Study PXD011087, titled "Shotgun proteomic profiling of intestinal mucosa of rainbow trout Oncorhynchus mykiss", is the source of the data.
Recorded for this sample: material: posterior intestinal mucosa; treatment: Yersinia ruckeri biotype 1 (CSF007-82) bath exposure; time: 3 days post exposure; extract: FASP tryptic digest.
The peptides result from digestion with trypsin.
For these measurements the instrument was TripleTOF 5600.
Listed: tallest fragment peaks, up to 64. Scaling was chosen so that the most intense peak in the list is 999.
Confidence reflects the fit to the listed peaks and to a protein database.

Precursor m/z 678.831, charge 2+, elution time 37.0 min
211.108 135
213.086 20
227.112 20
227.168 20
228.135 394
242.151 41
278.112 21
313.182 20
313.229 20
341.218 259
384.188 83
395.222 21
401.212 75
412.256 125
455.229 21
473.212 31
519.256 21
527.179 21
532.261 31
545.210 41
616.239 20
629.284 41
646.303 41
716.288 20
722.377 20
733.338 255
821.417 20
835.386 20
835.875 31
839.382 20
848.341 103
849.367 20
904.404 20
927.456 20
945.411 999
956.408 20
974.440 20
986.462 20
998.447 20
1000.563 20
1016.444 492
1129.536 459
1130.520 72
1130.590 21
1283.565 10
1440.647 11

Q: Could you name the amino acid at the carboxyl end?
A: That is arginine (R).

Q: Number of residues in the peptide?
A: The peptide is 13 residues long.

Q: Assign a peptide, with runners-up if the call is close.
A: VQIAPDSGGMPER - confident

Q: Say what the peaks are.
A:
b2-NH3: 211.108
int(PD): 213.086
b2: 228.135
int(QI): 242.151
a3: 313.229
b3: 341.218
y3-NH3: 384.188
b4-NH3: 395.222
y3: 401.212
b4: 412.256
y9++: 473.212
y4: 532.261
y6: 646.303
y7: 733.338
y8: 848.341
y9: 945.411
y10-H2O: 998.447
y10: 1016.444
y11: 1129.536